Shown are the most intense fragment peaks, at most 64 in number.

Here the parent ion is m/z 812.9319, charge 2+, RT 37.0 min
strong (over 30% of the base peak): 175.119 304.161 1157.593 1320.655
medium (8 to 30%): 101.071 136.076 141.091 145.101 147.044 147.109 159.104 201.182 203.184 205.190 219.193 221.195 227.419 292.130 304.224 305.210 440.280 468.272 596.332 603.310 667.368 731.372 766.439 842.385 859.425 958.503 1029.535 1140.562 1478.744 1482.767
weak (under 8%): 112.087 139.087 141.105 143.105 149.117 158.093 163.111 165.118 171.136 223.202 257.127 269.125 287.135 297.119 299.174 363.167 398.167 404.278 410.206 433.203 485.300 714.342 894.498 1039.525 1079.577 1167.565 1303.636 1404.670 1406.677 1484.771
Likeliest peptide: [+304.2054]-YQAVQQGLEER
How sure: 0.99
PTMs: an iTRAQ 8-plex tag on the N-terminus; Chemical formula: C63[13C]7H113N20[15N]O23; Calculated mass: 1623.8523 Da; Mass error: -1.9 ppm; Matched intensity: 49%; Bonds covered: 10 of 10; Precursor neutral mass: 1623.849 Da; Order taken from the database: none
Labelled peaks:
- y1, 175.12
- y2, 304.16
- y3, 433.20
- y5, 603.31
- y6, 731.37
- y7, 859.43
- y8, 958.50
- y9, 1029.54
- y10, 1157.59
- b1, 468.27
- b2, 596.33
- b3, 667.37
- b4, 766.44
- b5, 894.50
- b7, 1079.58
- y1-NH3, 158.09
- y2-NH3, 287.14
- y6-NH3, 714.34
- y10-NH3, 1140.56
- a1, 440.28
- int. QQ, 257.13
- int. QAV, 299.17
- immonium Q, 101.07
- immonium R-NH3, 112.09
- immonium Y, 136.08
- tag ion, 305.21

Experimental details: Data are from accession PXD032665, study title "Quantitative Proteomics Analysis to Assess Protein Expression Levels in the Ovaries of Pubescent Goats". The sample material stems from Capra hircus. Sample conditions: strain: Anhui white goat; material: ovary; itraq mix: prepubertal and pubertal ovaries. Proteins were subjected to digestion with trypsin. Note that the instrument was Q Exactive HF.